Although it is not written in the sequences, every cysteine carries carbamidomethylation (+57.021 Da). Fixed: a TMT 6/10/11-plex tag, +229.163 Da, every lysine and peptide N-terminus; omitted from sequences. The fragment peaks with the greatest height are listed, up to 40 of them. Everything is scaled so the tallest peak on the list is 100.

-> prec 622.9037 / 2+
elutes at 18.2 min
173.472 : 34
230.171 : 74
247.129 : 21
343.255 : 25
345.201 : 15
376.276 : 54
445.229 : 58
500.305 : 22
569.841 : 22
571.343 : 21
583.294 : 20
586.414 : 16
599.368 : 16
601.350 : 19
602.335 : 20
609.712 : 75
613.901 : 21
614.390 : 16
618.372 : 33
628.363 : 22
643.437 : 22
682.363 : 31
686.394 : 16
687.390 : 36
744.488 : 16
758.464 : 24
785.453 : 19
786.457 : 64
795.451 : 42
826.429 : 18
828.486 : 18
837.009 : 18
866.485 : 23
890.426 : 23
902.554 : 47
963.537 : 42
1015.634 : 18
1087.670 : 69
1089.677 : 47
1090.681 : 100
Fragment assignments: y1 376.276, y3 586.414, y4 643.437, y5 744.488, y7 902.554, b1 343.255, parent-H2O²⁺ 613.901, parent-NH3²⁺ 614.390, cleaved tag 230.171
Interpretation: IGTTGPIK (0.99)
PTMs: only the fixed ones | Elemental formula: C51[13C]8H103N11[15N]2O15 | Monoisotopic mass: 1243.7906 Da | Explained intensity: 22% | Cleavages seen: 5 of 7 | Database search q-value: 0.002 | Protein: Uncharacterized protein (CHLRE_12g554350v5, A0A2K3D5W8) | Residues: 95-102 | Species: Chlamydomonas reinhardtii | Measured neutral mass: 1243.793 Da | Residues the ladder does not order: G2-T3, P6-I7

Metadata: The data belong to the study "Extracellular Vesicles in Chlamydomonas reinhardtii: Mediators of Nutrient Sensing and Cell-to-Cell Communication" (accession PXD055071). Species sampled: Chlamydomonas reinhardtii. The sample: material: extracellular vesicles from culture medium. The digestion used trypsin. Run on Orbitrap Fusion, fragmented with HCD.